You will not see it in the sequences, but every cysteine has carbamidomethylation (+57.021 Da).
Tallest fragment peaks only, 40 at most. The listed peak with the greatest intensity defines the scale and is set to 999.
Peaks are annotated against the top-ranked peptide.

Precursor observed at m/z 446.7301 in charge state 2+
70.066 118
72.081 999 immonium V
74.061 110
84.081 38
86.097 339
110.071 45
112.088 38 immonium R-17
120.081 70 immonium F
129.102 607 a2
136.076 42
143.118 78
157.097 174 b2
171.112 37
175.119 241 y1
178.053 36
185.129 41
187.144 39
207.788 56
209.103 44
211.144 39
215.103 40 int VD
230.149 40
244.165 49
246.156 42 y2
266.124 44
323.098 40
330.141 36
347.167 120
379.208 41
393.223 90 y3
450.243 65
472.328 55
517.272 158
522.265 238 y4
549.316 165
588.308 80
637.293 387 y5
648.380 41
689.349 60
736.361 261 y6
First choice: GVVDEFAR
Confidence: 0.99
Other contenders: none close
Modified residues: none; Monoisotopic mass: 891.4450 Da; Precursor error: +0.7 ppm; Bonds covered: 6 of 7; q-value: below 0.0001; Source protein: Succinate-semialdehyde dehydrogenase (NADP+) (RAM_40480, A0A9R0P572); Species: Amycolatopsis mediterranei; Observed mass: 891.446 Da; Order not shown by the fragments: G1-V2

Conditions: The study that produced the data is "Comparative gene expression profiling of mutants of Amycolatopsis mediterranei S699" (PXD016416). The sample under study is from Amycolatopsis mediterranei S699. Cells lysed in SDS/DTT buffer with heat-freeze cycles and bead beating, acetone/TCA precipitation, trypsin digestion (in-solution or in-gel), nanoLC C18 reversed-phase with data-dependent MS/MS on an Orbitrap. Conditions of this sample: material: cells. Digestion was done with trypsin. Spectra were acquired on Q Exactive.